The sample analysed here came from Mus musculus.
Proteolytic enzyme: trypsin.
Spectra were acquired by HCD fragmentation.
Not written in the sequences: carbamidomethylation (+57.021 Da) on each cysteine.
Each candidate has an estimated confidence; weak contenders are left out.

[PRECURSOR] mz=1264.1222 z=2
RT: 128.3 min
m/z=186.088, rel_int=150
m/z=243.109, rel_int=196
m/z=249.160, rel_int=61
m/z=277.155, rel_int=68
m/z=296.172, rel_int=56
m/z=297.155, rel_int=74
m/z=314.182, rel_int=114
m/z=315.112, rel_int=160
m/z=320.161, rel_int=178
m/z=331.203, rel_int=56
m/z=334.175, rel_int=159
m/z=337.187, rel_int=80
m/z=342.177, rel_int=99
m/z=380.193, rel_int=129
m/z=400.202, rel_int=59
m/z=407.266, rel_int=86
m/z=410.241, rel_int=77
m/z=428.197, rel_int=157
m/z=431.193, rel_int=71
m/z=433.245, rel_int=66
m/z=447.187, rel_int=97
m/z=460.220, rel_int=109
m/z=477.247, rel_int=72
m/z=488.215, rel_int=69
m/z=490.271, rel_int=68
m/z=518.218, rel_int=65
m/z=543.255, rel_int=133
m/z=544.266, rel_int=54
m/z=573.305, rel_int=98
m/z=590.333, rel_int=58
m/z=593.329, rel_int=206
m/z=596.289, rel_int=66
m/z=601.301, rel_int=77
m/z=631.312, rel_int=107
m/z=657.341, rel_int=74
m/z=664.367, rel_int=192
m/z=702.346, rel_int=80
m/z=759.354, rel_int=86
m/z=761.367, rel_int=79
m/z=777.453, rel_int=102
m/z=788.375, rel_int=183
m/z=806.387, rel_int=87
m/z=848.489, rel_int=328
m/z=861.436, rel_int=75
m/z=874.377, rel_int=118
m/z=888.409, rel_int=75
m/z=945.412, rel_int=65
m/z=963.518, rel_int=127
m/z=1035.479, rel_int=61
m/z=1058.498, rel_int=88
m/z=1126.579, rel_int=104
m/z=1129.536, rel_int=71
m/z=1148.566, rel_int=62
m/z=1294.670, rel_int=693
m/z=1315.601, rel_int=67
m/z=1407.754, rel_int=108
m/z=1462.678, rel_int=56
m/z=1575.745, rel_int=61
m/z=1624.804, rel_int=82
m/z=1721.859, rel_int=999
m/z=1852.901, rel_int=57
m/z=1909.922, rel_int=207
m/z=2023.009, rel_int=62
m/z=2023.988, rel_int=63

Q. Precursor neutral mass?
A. With 1.00728 as the proton mass, (m/z − 1.00728) × 2 = 2526.230 Da.

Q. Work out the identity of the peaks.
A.
m/z 407.266: y3+
m/z 593.329: y5+
m/z 664.367: y6+
m/z 777.453: y7+
m/z 848.489: y8+
m/z 963.518: y9+
m/z 1126.579: y10+
m/z 1294.670: y12+
m/z 1407.754: y13+
m/z 1624.804: y15+
m/z 1721.859: y16+
m/z 861.436: y16++
m/z 1852.901: y17+
m/z 1909.922: y18+
m/z 2023.009: y19+
m/z 186.088: b2+
m/z 243.109: b3+
m/z 342.177: b4+
m/z 806.387: b8+
m/z 488.215: b5-NH3+
m/z 601.301: b6-NH3+
m/z 657.341: b7-H2O+
m/z 788.375: b8-H2O+
m/z 314.182: a4+
m/z 249.160: internal YL-CO
m/z 277.155: internal YL
m/z 315.112: internal PGC
m/z 320.161: internal GVY
m/z 334.175: internal YLG
m/z 428.197: internal PGCL
m/z 433.245: internal GVYL
m/z 447.187: internal PAYD
m/z 596.289: internal PGCLPA
m/z 631.312: internal PAYDAL

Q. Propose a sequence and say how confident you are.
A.
- GQGVYLGMPGCLPAYDALAGEFIK: 0.99